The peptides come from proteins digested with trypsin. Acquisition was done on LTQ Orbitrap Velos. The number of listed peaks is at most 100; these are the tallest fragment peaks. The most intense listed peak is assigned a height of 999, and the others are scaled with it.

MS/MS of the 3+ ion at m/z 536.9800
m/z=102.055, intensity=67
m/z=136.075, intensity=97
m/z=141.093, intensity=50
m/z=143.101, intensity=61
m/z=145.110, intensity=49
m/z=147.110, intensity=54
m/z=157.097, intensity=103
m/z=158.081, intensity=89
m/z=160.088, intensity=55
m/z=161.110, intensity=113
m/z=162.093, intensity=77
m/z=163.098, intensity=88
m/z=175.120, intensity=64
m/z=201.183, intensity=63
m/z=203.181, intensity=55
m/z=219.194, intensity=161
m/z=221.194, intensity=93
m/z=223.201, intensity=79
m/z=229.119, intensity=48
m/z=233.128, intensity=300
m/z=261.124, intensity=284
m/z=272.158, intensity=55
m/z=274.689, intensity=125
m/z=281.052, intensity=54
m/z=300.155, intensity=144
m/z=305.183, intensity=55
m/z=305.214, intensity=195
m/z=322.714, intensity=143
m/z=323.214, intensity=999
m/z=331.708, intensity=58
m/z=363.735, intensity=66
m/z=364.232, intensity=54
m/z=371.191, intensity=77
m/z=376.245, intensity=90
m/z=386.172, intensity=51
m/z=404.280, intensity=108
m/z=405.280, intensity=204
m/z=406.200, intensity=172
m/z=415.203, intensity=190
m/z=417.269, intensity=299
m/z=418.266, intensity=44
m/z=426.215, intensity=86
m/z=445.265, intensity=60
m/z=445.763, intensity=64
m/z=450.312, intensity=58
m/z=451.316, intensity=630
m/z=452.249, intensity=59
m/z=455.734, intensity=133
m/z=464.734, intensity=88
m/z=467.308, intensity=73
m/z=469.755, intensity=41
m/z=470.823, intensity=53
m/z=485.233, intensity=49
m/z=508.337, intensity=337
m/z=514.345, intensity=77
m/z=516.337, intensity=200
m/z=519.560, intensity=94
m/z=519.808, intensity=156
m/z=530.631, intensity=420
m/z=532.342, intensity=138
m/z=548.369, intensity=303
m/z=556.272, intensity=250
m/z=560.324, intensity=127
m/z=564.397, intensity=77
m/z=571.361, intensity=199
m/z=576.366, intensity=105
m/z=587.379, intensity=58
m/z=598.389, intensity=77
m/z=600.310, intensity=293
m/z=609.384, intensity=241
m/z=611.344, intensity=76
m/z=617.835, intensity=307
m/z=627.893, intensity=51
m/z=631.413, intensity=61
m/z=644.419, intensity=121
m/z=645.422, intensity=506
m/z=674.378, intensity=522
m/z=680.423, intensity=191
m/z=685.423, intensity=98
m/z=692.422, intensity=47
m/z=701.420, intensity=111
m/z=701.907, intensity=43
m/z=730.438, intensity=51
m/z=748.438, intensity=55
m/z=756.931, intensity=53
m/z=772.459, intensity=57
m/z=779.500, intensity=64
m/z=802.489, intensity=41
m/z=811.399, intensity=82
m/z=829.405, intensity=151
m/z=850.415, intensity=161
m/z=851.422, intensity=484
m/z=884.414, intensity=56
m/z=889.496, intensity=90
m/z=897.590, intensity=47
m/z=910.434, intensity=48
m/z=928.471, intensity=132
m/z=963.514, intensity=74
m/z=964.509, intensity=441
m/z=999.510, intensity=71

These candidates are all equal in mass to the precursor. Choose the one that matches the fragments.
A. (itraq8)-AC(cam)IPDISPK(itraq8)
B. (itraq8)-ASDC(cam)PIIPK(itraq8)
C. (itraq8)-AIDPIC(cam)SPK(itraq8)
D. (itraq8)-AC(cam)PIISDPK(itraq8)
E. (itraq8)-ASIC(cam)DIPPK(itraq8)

Option E: (itraq8)-ASIC(cam)DIPPK(itraq8).

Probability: 0.98
Peak labels: 451.316 (y1), 548.369 (y2), 274.689 (y2(2+)), 645.422 (y3), 323.214 (y3(2+)), 376.245 (b1), 576.366 (b3), 851.422 (b5), 964.509 (b6), 445.265 (b2-H2O), 305.214 (intact tag)